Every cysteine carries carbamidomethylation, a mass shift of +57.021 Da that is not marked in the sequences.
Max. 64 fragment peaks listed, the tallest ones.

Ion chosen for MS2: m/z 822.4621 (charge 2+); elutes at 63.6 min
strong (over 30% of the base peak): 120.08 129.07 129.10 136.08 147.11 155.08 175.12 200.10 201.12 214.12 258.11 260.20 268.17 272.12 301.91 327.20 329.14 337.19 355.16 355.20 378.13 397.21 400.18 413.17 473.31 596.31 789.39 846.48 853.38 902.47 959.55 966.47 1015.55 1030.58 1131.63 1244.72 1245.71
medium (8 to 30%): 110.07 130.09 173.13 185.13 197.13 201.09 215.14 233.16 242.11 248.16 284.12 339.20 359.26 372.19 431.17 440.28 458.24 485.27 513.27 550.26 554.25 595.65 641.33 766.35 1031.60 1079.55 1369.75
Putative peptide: GAEAALTALEMINVIK
Estimated confidence: 0.45
Alternatives: GAEAALTALEMINVLK [0.45]
Leucine and isoleucine cannot be told apart here.
Peak annotations (top candidate): 129.07 -> b2, 129.10 -> y1-18, 130.09 -> y1-17, 147.11 -> y1, 258.11 -> b3, 260.20 -> y2, 272.12 -> int(AEA), 327.20 -> int(INV), 329.14 -> b4, 359.26 -> y3, 372.19 -> a5, 400.18 -> b5, 440.28 -> int(INVI), 458.24 -> int(MINV), 473.31 -> y4, 485.27 -> a6, 513.27 -> b6, 596.31 -> b7-18, 846.48 -> y7, 959.55 -> y8, 1131.63 -> y10, 1244.72 -> y11

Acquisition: The protein sample was treated with trypsin for digestion. Fragmentation was carried out by HCD, with Q Exactive as the instrument.